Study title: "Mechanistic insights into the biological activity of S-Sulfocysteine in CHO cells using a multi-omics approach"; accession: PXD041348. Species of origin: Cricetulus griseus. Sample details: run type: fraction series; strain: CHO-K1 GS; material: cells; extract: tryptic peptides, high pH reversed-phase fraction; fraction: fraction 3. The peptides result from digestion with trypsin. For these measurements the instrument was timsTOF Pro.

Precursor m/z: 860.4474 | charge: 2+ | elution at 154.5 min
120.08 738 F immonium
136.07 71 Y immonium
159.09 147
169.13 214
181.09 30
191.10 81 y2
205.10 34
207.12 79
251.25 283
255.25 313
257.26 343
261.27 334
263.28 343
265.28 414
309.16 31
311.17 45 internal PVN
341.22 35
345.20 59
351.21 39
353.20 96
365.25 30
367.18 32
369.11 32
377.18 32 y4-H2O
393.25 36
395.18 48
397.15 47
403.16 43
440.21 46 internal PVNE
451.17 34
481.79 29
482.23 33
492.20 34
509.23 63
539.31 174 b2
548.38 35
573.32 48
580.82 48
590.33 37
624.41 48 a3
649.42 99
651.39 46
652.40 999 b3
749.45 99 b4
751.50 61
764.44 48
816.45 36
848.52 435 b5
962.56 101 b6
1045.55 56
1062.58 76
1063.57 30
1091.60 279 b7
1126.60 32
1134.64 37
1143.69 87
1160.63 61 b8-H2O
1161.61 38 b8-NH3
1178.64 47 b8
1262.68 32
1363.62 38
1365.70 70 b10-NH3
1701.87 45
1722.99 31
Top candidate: [+304.2071]-AYLPVNESFGFTA (very high)
Error: -2.2 ppm
Matched intensity: 45%
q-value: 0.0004